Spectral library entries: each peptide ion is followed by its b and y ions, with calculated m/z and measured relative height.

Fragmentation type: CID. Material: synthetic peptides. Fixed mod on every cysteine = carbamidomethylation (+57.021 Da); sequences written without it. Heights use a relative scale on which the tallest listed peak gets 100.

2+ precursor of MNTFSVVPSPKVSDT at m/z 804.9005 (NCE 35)
- 347.138 | 2 = b3
- 494.207 | 2 = b4
- 514.785 | 1 = y10++
- 549.288 | 1 = y5
- 581.239 | 1 = b5
- 631.835 | 3 = y12++
- 644.342 | 9 = b12++
- 646.341 | 16 = y6
- 680.307 | 6 = b6
- 682.359 | 2 = y13++
- 687.858 | 4 = b13++
- 733.373 | 6 = y7
- 739.380 | 2 = y14++
- 745.371 | 36 = b14++
- 779.376 | 20 = b7
- 830.425 | 100 = y8
- 876.428 | 1 = b8
- 929.494 | 34 = y9
- 963.460 | 5 = b9
- 1028.562 | 6 = y10
- 1115.594 | 10 = y11
- 1188.608 | 2 = b11
- 1262.663 | 5 = y12
- 1287.677 | 4 = b12
- 1363.710 | 3 = y13

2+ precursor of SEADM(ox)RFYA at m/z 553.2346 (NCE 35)
- 217.082 | 14 = b2
- 253.118 | 18 = y2
- 288.119 | 4 = b3
- 400.187 | 4 = y3
- 403.146 | 5 = b4
- 409.679 | 2 = y6++
- 427.179 | 6 = b7++
- 445.197 | 14 = y7++
- 508.711 | 100 = b8++
- 509.719 | 3 = y8++
- 703.323 | 7 = y5
- 706.282 | 6 = b6
- 818.350 | 12 = y6
- 853.351 | 31 = b7
- 889.387 | 31 = y7
- 1016.414 | 1 = b8

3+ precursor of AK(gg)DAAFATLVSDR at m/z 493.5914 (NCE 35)
- 175.119 | 2 = y1
- 215.108 | 2 = b3++
- 290.146 | 8 = y2
- 295.169 | 3 = y5++
- 314.182 | 3 = b2
- 345.693 | 7 = y6++
- 359.680 | 2 = b6++
- 377.178 | 34 = y3
- 381.211 | 4 = y7++
- 395.198 | 8 = b7++
- 429.209 | 4 = b3
- 445.722 | 19 = b8++
- 454.745 | 1 = y8++
- 476.246 | 100 = y4
- 500.246 | 2 = b4
- 502.264 | 19 = b9++
- 551.798 | 28 = b10++
- 571.283 | 10 = b5
- 589.330 | 11 = y5
- 595.314 | 11 = b11++
- 652.828 | 2 = b12++
- 690.378 | 6 = y6
- 718.352 | 10 = b6
- 761.415 | 1 = y7
- 789.389 | 6 = b7
- 890.437 | 7 = b8
- 1003.521 | 1 = b9

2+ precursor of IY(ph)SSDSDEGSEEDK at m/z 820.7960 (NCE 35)
- 262.140 | 3 = y2
- 357.121 | 54 = b2
- 391.182 | 6 = y3
- 444.153 | 11 = b3
- 520.225 | 9 = y4
- 531.185 | 6 = b4
- 555.707 | 2 = y10++
- 607.257 | 10 = y5
- 642.739 | 2 = y12++
- 646.212 | 25 = b5
- 664.278 | 34 = y6
- 733.244 | 4 = b6
- 764.254 | 7 = y13++
- 793.321 | 31 = y7
- 848.271 | 7 = b7
- 908.348 | 18 = y8
- 977.314 | 16 = b8
- 995.380 | 49 = y9
- 1034.335 | 3 = b9
- 1110.407 | 22 = y10
- 1121.367 | 5 = b10
- 1197.439 | 30 = y11
- 1250.410 | 4 = b11
- 1284.471 | 100 = y12
- 1379.452 | 6 = b12
- 1494.479 | 4 = b13
- 1527.501 | 5 = y13

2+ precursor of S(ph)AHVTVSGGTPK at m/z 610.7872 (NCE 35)
- 244.166 | 15 = y2
- 345.213 | 5 = y3
- 376.102 | 25 = b3
- 459.256 | 14 = y5
- 475.170 | 27 = b4
- 489.208 | 7 = b10++
- 491.769 | 75 = y10++
- 527.288 | 35 = y11++
- 546.288 | 30 = y6
- 576.218 | 12 = b5
- 645.357 | 21 = y7
- 675.286 | 5 = b6
- 746.404 | 91 = y8
- 762.318 | 3 = b7
- 819.340 | 1 = b8
- 845.473 | 100 = y9
- 876.361 | 2 = b9
- 977.409 | 9 = b10
- 982.532 | 1 = y10
- 1074.462 | 2 = b11

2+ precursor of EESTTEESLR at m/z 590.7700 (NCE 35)
- 175.119 | 8 = y1
- 259.092 | 9 = b2
- 288.203 | 16 = y2
- 346.124 | 2 = b3
- 367.688 | 2 = y6++
- 375.235 | 66 = y3
- 418.211 | 9 = y7++
- 447.172 | 2 = b4
- 461.727 | 25 = y8++
- 504.278 | 100 = y4
- 526.249 | 4 = y9++
- 548.220 | 11 = b5
- 633.320 | 99 = y5
- 677.262 | 6 = b6
- 734.368 | 97 = y6
- 806.305 | 2 = b7
- 835.416 | 19 = y7
- 893.337 | 2 = b8
- 922.448 | 42 = y8
- 1006.421 | 14 = b9

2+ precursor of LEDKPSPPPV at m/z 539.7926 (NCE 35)
- 215.139 | 43 = y2
- 243.134 | 36 = b2
- 312.192 | 26 = y3
- 335.674 | 1 = b6++
- 358.161 | 11 = b3
- 384.200 | 6 = b7++
- 409.245 | 50 = y4
- 418.729 | 4 = y8++
- 432.727 | 29 = b8++
- 481.253 | 27 = b9++
- 483.251 | 11 = y9++
- 486.256 | 14 = b4
- 496.277 | 5 = y5
- 583.309 | 2 = b5
- 593.329 | 20 = y6
- 670.341 | 31 = b6
- 721.424 | 13 = y7
- 767.393 | 19 = b7
- 836.451 | 100 = y8
- 864.446 | 28 = b8
- 965.494 | 6 = y9

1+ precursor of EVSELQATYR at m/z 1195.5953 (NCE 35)
- 439.230 | 6 = y3
- 445.193 | 4 = b4
- 510.267 | 8 = y4
- 558.277 | 4 = b5
- 638.326 | 6 = y5
- 686.336 | 5 = b6
- 751.410 | 100 = y6
- 757.373 | 7 = b7
- 858.420 | 3 = b8
- 880.452 | 9 = y7
- 967.484 | 10 = y8
- 1021.484 | 2 = b9
- 1066.553 | 87 = y9

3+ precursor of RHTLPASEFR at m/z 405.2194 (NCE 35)
- 254.653 | 9 = b4++
- 294.167 | 1 = b2
- 303.180 | 2 = b5++
- 322.187 | 3 = y2
- 338.698 | 4 = b6++
- 353.680 | 100 = y6++
- 395.215 | 4 = b3
- 446.735 | 2 = b8++
- 508.299 | 39 = b4
- 538.262 | 5 = y4
- 609.299 | 2 = y5
- 706.352 | 12 = y6

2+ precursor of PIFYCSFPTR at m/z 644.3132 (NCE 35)
- 211.144 | 13 = b2
- 276.167 | 1 = y2
- 358.213 | 16 = b3
- 373.219 | 22 = y3
- 520.288 | 12 = y4
- 521.276 | 11 = b4
- 539.245 | 9 = y8++
- 595.787 | 2 = y9++
- 607.320 | 20 = y5
- 681.307 | 7 = b5
- 767.350 | 35 = y6
- 768.339 | 14 = b6
- 915.407 | 9 = b7
- 930.414 | 46 = y7
- 1077.482 | 100 = y8
- 1113.507 | 2 = b9
- 1190.566 | 4 = y9